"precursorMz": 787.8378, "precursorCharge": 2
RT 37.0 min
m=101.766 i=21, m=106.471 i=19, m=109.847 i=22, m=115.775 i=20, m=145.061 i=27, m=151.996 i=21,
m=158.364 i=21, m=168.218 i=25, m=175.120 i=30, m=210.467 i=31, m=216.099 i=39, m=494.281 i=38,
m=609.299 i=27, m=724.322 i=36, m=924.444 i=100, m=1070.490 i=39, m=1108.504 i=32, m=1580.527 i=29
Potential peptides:
* SGEEM[Oxidation]TSLDDYVGR (fairly high)
Mass error: +2.8 ppm; Matched intensity: 45%; Species: Phaeodactylum tricornutum; Neutral mass: 1573.661 Da; Residues the ladder does not order: S1-G2, E3-T6, S7-L8, Y11-G13
Peak identities: 175.120 (y1); 494.281 (y4); 609.299 (y5); 724.322 (y6); 924.444 (y8); 145.061 (b2)

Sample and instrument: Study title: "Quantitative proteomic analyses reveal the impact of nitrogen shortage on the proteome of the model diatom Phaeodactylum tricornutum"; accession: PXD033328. The analysed material came from Phaeodactylum tricornutum. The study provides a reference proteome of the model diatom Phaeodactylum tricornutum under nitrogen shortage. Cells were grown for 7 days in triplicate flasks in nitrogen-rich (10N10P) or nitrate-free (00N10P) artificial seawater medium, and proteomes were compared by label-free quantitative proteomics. The sample: strain: Pt1 CCMP2561; material: cells; time: 7 days. Digestion protease: trypsin. The mass spectrometer used was Q Exactive HF, with HCD as the fragmentation method.